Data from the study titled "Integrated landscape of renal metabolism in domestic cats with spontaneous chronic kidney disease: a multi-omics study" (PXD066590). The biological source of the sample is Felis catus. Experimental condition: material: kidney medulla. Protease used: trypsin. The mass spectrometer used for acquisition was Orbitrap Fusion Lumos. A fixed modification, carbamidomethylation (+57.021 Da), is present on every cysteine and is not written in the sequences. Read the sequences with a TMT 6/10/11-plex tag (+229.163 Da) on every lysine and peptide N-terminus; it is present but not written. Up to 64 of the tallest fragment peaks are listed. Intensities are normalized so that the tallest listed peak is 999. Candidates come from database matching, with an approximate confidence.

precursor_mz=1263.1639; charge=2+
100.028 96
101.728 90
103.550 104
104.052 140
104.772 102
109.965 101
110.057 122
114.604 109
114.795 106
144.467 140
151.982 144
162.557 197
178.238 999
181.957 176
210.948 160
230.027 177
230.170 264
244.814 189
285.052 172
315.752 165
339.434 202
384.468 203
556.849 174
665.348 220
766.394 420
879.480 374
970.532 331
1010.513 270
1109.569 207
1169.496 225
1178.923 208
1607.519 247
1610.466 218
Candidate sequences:
- GAGSYTIMVLFADQATPTSPIR: 90%
Modifications: only the fixed ones
Elemental formula: C110[13C]4H182N27[15N]O34S
Calculated monoisotopic mass: 2524.3199 Da
Error: -2.6 ppm
Backbone bonds with an ion: 6 of 21
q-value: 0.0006
Protein: Calponin-homology (CH) domain-containing protein (FLNA, A0ABI7VSR4)
Position in protein: 842-863
Assigned peaks:
100.028 96 ?
101.728 90 ?
103.550 104 ?
104.052 140 immonium M
104.772 102 ?
109.965 101 ?
110.057 122 ?
114.604 109 ?
114.795 106 ?
144.467 140 ?
151.982 144 ?
162.557 197 ?
178.238 999 ?
181.957 176 ?
210.948 160 ?
230.027 177 ?
230.170 264 tag ion
244.814 189 ?
285.052 172 ?
315.752 165 ?
339.434 202 ?
384.468 203 ?
556.849 174 ?
665.348 220 b5
766.394 420 b6
879.480 374 b7
970.532 331 y9
1010.513 270 b8
1109.569 207 b9
1169.496 225 ?
1178.923 208 ?
1607.519 247 ?
1610.466 218 ?